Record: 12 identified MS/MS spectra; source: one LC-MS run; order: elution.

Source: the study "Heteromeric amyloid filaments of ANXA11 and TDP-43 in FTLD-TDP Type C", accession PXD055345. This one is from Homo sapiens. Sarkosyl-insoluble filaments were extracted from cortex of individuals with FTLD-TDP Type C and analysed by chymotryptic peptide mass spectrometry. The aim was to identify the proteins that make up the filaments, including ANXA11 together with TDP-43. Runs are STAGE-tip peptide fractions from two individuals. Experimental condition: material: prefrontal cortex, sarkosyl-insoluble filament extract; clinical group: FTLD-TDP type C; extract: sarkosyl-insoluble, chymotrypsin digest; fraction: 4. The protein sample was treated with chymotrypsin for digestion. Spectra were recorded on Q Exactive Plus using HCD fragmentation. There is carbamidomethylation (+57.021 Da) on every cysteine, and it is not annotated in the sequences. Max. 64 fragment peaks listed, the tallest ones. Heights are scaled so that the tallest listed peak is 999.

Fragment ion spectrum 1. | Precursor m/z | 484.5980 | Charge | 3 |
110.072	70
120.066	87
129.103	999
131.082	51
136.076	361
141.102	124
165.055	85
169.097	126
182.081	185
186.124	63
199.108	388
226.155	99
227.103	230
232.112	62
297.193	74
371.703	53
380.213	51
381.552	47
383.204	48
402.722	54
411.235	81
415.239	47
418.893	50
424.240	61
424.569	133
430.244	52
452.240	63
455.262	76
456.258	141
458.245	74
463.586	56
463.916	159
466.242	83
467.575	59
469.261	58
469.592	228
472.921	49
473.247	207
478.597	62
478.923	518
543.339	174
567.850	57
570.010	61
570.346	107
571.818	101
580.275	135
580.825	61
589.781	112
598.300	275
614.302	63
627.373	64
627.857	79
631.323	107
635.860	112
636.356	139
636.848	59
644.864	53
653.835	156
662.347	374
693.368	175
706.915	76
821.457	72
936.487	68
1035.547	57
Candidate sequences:
#1 KKCVDKIRNQY (99%)
Theoretical neutral mass: 1450.7715 Da; Source protein: DNA topoisomerase 1 (TOP1, P11387); Measured neutral mass: 1450.772 Da; Order not fixed by the main ion series: R8-N9
Fragment annotation: 129.103 is b(2)^2 | 136.076 is Imm-Y | 182.081 is y(1) | 371.703 is b(6)-17^2 | 380.213 is b(6)^2 | 402.722 is y(6)-17^2 | 411.235 is y(6)^2 | 478.597 is p-18^3 | 478.923 is p-17^3 | 571.818 is b(9)^2 | 580.275 is y(4) | 589.781 is y(9)-17^2 | 598.300 is y(9)^2 | 614.302 is b(5)-17 | 631.323 is b(5) | 635.860 is b(10)^2 | 636.356 is b(10)^2 isotope | 653.835 is y(10)-17^2 | 662.347 is y(10)^2 | 693.368 is y(5) | 821.457 is y(6) | 936.487 is y(7) | 1035.547 is y(8)

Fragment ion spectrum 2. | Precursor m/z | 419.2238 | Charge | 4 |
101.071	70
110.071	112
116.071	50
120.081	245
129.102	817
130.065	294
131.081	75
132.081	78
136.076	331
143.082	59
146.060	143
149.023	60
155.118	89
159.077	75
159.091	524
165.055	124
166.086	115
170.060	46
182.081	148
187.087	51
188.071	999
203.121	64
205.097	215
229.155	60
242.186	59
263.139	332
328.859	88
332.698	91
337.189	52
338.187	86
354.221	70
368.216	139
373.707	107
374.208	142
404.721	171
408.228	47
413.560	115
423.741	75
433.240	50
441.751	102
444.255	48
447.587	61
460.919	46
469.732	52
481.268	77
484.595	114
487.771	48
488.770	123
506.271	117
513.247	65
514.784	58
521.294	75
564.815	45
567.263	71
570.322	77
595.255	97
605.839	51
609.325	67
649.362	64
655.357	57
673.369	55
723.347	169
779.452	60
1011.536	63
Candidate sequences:
#1 IKRHEAFEKSAATW (98%)
Theoretical neutral mass: 1672.8685 Da; Source protein: Spectrin beta chain, non-erythrocytic 1 (SPTBN1, Q01082); Measured neutral mass: 1672.866 Da; Order not fixed by the main ion series: I1-K2, R3-E5, S10-A11, A12-T13
Fragment annotation: 110.071 is Imm-H | 120.081 is Imm-F | 159.091 is Imm-W | 187.087 is y(1)-18 | 205.097 is y(1) | 242.186 is b(2) | 332.698 is b(5)^2 | 368.216 is b(6)^2 | 433.240 is b(11)^3 | 441.751 is b(7)^2 | 506.271 is b(8)^2 | 570.322 is b(9)^2 | 1011.536 is b(8)

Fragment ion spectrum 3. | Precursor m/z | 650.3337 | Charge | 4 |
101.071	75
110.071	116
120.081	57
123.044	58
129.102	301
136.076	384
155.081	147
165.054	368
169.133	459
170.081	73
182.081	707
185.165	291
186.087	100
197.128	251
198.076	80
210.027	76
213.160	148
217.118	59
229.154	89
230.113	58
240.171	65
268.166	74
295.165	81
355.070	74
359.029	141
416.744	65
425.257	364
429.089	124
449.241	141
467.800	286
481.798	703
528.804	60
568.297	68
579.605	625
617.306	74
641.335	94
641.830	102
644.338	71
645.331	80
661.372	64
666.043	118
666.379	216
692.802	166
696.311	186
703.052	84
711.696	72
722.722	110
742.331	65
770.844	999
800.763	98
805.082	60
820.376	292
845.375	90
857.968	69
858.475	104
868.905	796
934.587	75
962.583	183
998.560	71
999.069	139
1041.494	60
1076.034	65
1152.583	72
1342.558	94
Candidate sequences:
#1 KLRTVHNIPVTSNKDDDESPGLY (90%)
Theoretical neutral mass: 2597.3085 Da; Source protein: Active breakpoint cluster region-related protein (ABR, Q12979); Measured neutral mass: 2597.306 Da; Order not fixed by the main ion series: K1-N7, P9-S19, P20-G21
Fragment annotation: 110.071 is Imm-H | 136.076 is Imm-Y | 182.081 is y(1) | 268.166 is internal PGL | 295.165 is y(2) | 416.744 is b(7)-17^2 | 425.257 is b(7)^2 | 449.241 is y(4) | 481.798 is b(8)^2 | 934.587 is a(8) | 962.583 is b(8) | 1041.494 is y(19)-18^2 | 1152.583 is b(21)^2

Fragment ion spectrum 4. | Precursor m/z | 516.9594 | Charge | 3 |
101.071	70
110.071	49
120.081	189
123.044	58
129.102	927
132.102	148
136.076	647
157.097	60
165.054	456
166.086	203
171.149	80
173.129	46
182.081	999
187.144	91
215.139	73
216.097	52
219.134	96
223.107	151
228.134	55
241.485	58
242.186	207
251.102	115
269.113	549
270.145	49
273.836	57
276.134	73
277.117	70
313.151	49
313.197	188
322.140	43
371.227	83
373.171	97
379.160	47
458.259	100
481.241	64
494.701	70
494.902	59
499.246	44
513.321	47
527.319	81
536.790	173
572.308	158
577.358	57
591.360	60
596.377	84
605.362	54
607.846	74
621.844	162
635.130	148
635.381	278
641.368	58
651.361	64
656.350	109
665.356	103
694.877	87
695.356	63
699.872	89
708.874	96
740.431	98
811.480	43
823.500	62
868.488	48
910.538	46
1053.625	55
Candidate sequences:
#1 LKESPGKTLVVGASY (98%)
Theoretical neutral mass: 1547.8559 Da; Source protein: Thioredoxin reductase 2, mitochondrial (TXNRD2, Q9NNW7); Measured neutral mass: 1547.856 Da; Order not fixed by the main ion series: L1-K2, P5-K7, T8-V10, V11-G12
Fragment annotation: 136.076 is Imm-Y | 182.081 is y(1) | 216.097 is internal GAS | 228.134 is internal VGA | 242.186 is b(2) | 251.102 is y(2)-18 | 269.113 is y(2) | 322.140 is y(3)-18 | 371.227 is b(3) | 379.160 is y(4)-18 | 458.259 is b(4) | 527.319 is b(10)^2 | 596.377 is internal PGKTLV | 605.362 is b(12)^2 | 740.431 is b(7) | 1053.625 is b(10)

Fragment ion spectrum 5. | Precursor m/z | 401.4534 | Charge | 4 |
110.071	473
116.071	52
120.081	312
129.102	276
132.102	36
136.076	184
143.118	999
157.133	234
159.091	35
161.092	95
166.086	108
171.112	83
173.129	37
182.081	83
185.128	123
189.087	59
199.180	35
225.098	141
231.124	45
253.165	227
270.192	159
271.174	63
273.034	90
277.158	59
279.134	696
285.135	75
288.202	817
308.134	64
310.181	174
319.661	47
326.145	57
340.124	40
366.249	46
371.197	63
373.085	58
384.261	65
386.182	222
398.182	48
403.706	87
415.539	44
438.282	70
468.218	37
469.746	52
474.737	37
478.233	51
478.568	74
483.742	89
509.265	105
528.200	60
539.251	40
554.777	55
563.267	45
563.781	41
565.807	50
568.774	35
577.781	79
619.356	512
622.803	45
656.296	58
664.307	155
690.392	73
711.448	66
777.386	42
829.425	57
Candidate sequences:
#1 GITSHSDKITFHPY (99%)
Theoretical neutral mass: 1601.7838 Da; Source protein: Cytochrome b (MT-CYB, P00156); Measured neutral mass: 1601.784 Da; Order not fixed by the main ion series: G1-I2, T3-S4, H5-K8, T10-H12
Fragment annotation: 110.071 is Imm-H | 120.081 is Imm-F | 136.076 is Imm-Y | 143.118 is a(2) | 171.112 is b(2) | 182.081 is y(1) | 279.134 is y(2) | 308.134 is internal TSH-18 | 326.145 is internal TSH | 340.124 is internal HSD | 386.182 is internal TFH | 398.182 is y(3)-18 | 415.539 is y(10)^3 | 468.218 is internal HSDK | 478.233 is y(12)^3 | 478.568 is y(12)^3 isotope | 622.803 is y(10)^2 | 664.307 is y(5) | 777.386 is y(6)

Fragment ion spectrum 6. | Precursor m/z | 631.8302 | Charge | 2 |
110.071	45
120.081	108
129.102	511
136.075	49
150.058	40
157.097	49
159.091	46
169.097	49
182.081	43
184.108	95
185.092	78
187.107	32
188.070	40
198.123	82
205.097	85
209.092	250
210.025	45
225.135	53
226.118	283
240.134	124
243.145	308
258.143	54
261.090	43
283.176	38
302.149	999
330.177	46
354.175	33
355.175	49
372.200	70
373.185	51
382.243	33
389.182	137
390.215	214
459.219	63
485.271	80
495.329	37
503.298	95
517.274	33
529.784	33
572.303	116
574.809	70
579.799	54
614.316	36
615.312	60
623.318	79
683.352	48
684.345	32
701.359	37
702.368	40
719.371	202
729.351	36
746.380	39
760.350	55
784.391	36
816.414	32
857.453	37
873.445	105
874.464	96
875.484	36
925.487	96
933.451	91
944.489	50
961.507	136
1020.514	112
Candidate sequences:
#1 NKFLENKSPW (99%)
Theoretical neutral mass: 1261.6455 Da; Source protein: NADH dehydrogenase [ubiquinone] 1 beta subcomplex subunit 6 (NDUFB6, O95139); Measured neutral mass: 1261.646 Da; Order not fixed by the main ion series: E5-N6
Fragment annotation: 120.081 is Imm-F | 157.097 is internal SP-28 | 159.091 is Imm-W | 185.092 is internal SP | 205.097 is y(1) | 225.135 is b(2)-18 | 226.118 is b(2)-17 | 243.145 is b(2) | 302.149 is y(2) | 330.177 is internal NKS | 372.200 is b(3)-18 | 373.185 is b(3)-17 | 389.182 is y(3) | 390.215 is b(3) | 459.219 is internal ENKS | 485.271 is internal LENK | 503.298 is b(4) | 517.274 is y(4) | 529.784 is b(9)^2 | 574.809 is y(9)^2 | 615.312 is b(5)-17 | 623.318 is p-17^2 | 729.351 is b(6)-17 | 746.380 is b(6) | 857.453 is b(7)-17 | 873.445 is y(7) | 944.489 is b(8)-17 | 961.507 is b(8) | 1020.514 is y(8)

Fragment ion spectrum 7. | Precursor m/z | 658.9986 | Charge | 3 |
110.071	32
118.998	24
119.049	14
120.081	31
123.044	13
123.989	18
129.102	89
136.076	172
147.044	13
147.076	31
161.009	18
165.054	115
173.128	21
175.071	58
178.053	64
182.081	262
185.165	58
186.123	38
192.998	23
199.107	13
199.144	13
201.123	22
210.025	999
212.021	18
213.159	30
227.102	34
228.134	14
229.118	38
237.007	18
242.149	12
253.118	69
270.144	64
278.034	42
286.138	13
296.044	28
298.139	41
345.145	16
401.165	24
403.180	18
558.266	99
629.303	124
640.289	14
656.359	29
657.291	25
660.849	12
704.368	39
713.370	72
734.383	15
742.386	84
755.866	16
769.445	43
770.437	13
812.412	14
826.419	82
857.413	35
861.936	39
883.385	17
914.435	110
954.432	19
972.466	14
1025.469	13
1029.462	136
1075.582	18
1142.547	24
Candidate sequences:
#1 IVGKEEIPTHSFSPEAAY (90%)
Theoretical neutral mass: 1973.9735 Da; Source protein: Transmembrane protein 135 (TMEM135, Q86UB9); Measured neutral mass: 1973.974 Da; Order not fixed by the main ion series: I1-V2, G3-E6, P8-S13, P14-E15
Fragment annotation: 110.071 is Imm-H | 120.081 is Imm-F | 136.076 is Imm-Y | 182.081 is y(1) | 185.165 is a(2) | 213.159 is b(2) | 253.118 is y(2) | 298.139 is internal PEA | 656.359 is b(6) | 660.849 is b(12)-18^2 | 704.368 is b(13)-18^2 | 713.370 is b(13)^2 | 769.445 is b(7) | 826.419 is b(15)^2 | 861.936 is b(16)^2

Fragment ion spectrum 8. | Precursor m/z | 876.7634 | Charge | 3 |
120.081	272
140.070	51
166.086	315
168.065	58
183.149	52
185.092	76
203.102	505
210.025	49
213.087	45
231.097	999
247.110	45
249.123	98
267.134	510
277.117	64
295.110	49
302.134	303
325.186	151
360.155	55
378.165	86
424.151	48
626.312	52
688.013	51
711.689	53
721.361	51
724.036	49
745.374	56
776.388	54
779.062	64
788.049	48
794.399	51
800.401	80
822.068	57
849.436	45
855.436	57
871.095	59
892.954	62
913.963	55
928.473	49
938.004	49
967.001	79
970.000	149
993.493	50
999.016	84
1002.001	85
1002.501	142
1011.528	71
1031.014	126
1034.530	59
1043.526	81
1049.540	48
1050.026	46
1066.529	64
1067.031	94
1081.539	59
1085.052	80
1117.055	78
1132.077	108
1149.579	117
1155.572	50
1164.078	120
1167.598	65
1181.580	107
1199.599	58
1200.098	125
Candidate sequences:
#1 TEAPLNPKANREKM[Oxidation]TQIM[Oxidation]FETF (90%)
Theoretical neutral mass: 2627.2724 Da; Measured neutral mass: 2627.268 Da; Order not fixed by the main ion series: T1-E2, P4-N6, P7-T15, Q16-I17
Fragment annotation: 120.081 is Imm-F | 166.086 is y(1) | 203.102 is a(2) | 213.087 is b(2)-18 | 231.097 is b(2) | 249.123 is y(2)-18 | 267.134 is y(2) | 277.117 is internal FE | 295.110 is internal M[Oxidation]F | 302.134 is b(3) | 325.186 is internal PLN | 378.165 is y(3)-18 | 424.151 is internal M[Oxidation]FE | 626.312 is b(6) | 776.388 is y(19)^3 | 849.436 is b(15)^2 | 855.436 is p-64^3 | 871.095 is p-17^3 | 970.000 is b(17)^2 | 1002.001 is y(16)^2 | 1002.501 is y(16)^2 isotope | 1034.530 is b(18)-18^2 | 1043.526 is b(18)^2 | 1117.055 is b(19)^2 | 1132.077 is y(19)-64^2 | 1155.572 is y(19)-17^2 | 1164.078 is y(19)^2 | 1167.598 is y(20)-64^2 | 1181.580 is b(20)^2 | 1199.599 is y(20)^2 | 1200.098 is y(20)^2 isotope

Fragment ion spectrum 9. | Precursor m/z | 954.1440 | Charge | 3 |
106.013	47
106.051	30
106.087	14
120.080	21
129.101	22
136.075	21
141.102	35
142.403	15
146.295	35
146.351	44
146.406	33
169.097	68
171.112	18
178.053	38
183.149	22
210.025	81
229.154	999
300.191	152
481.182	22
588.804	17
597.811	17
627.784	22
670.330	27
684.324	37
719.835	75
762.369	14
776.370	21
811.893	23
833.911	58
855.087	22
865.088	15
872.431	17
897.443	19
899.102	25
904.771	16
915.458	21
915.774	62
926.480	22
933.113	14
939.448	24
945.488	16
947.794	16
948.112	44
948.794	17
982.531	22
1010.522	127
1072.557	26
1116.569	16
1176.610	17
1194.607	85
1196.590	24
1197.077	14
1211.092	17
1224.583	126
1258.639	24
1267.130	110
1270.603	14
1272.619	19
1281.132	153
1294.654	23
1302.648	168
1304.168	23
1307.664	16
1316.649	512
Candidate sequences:
#1 IGSSPERSPVPSPPGSPRTQESCGIAPL (90%)
Theoretical neutral mass: 2859.4185 Da; Source protein: Heat shock 70 kDa protein 12B (HSPA12B, Q96MM6); Measured neutral mass: 2859.410 Da; Order not fixed by the main ion series: I1-G2, P5-V10, P11-S12, P13-E21, S22-G24, P27-L28
Fragment annotation: 141.102 is internal AP-28 | 169.097 is internal AP | 171.112 is b(2) | 229.154 is y(2) | 300.191 is y(3) | 588.804 is b(12)-18^2 | 597.811 is b(12)^2 | 776.370 is y(15)-18^2 | 833.911 is y(16)^2 | 897.443 is y(26)^3 | 982.531 is a(10) | 1010.522 is b(10) | 1072.557 is b(21)^2 | 1176.610 is b(12)-18 | 1194.607 is b(12) | 1224.583 is b(24)^2 | 1258.639 is y(24)^2 | 1272.619 is b(25)-17^2 | 1281.132 is b(25)^2 | 1316.649 is b(26)^2

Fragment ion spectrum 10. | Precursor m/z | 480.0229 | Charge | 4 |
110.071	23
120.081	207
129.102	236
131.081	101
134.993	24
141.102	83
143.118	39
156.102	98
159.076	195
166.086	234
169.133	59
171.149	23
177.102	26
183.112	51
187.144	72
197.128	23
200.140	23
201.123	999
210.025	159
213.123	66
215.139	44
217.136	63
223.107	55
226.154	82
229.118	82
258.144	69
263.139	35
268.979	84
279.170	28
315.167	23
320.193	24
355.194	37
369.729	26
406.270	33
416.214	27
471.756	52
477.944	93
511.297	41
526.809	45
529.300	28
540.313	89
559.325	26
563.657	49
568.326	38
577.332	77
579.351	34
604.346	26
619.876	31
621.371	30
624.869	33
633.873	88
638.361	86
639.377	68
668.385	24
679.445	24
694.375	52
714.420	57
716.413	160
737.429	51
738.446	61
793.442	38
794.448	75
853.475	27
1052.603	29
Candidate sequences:
#1 DISAVPKEGKVVDAKTIF (90%)
Theoretical neutral mass: 1916.0619 Da; Source protein: Histone-binding protein RBBP4 (RBBP4, Q09028); Measured neutral mass: 1916.062 Da; Order not fixed by the main ion series: D1-I2, S3-V5, P6-V11, A14-T16
Fragment annotation: 120.081 is Imm-F | 166.086 is y(1) | 201.123 is a(2) | 229.118 is b(2) | 258.144 is internal SAV | 279.170 is y(2) | 315.167 is internal KEG | 355.194 is internal PKE | 416.214 is internal DAKT | 477.944 is y(13)^3 | 540.313 is internal PKEGK | 563.657 is y(16)^3 | 579.351 is y(5) | 639.377 is internal PKEGKV | 694.375 is y(6) | 716.413 is y(13)^2 | 793.442 is y(7)

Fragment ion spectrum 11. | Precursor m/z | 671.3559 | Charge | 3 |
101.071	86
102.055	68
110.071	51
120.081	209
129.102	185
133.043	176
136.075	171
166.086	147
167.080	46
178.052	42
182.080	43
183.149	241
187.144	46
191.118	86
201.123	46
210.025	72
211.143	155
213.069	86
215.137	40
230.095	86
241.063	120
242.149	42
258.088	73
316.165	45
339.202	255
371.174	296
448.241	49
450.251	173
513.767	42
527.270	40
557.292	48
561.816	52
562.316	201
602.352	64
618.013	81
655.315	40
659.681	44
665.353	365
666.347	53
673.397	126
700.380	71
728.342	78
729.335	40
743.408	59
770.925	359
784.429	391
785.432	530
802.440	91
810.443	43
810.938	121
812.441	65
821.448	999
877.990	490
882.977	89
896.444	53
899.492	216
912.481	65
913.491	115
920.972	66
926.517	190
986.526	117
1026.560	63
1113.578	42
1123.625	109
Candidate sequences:
#1 CPITGERVLSPEAVRNTL (99%)
Theoretical neutral mass: 2011.0521 Da; Source protein: Glutaminase kidney isoform, mitochondrial (GLS, O94925); Measured neutral mass: 2011.046 Da; Order not fixed by the main ion series: G5-L9, A13-L18
Fragment annotation: 102.055 is Imm-E | 133.043 is a(1) | 183.149 is internal PI-28 | 201.123 is internal LS | 211.143 is internal PI | 215.137 is y(2)-18 | 230.095 is a(2) | 258.088 is b(2) | 371.174 is b(3) | 450.251 is y(8)^2 | 513.767 is b(9)^2 | 557.292 is b(10)^2 | 618.013 is y(17)^3 | 665.353 is p-18^3 | 673.397 is y(6) | 770.925 is y(14)^2 | 784.429 is y(7)-18 | 802.440 is y(7) | 812.441 is y(15)-18^2 | 821.448 is y(15)^2 | 877.990 is y(16)^2 | 899.492 is y(8) | 926.517 is y(17)^2 | 986.526 is y(9) | 1113.578 is b(10)

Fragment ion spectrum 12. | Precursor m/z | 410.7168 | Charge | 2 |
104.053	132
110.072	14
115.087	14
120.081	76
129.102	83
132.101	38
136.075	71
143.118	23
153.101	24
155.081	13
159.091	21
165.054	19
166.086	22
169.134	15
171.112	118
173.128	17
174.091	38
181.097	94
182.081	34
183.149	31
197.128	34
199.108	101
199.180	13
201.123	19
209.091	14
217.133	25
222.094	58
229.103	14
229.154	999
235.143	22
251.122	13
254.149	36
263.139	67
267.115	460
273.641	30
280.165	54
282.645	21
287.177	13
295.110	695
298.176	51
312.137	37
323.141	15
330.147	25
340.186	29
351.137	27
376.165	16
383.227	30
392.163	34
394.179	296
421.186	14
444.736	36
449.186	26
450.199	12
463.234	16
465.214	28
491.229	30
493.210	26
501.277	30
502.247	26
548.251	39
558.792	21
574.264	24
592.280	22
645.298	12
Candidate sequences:
#1 MYVPTPL (99%)
Theoretical neutral mass: 819.4201 Da; Source protein: Heme A synthase COX15 (COX15, Q7KZN9); Measured neutral mass: 819.419 Da; Order not fixed by the main ion series: M1-Y2
Fragment annotation: 104.053 is Imm-M | 132.101 is y(1) | 136.075 is Imm-Y | 169.134 is internal VP-28 | 171.112 is internal PT-28 | 181.097 is internal PT-18 | 197.128 is internal VP | 199.108 is internal PT | 229.154 is y(2) | 235.143 is internal YV-28 | 263.139 is internal YV | 267.115 is a(2) | 280.165 is internal VPT-18 | 295.110 is b(2) | 298.176 is internal VPT | 376.165 is b(3)-18 | 394.179 is b(3) | 463.234 is a(4) | 491.229 is b(4) | 574.264 is b(5)-18 | 592.280 is b(5)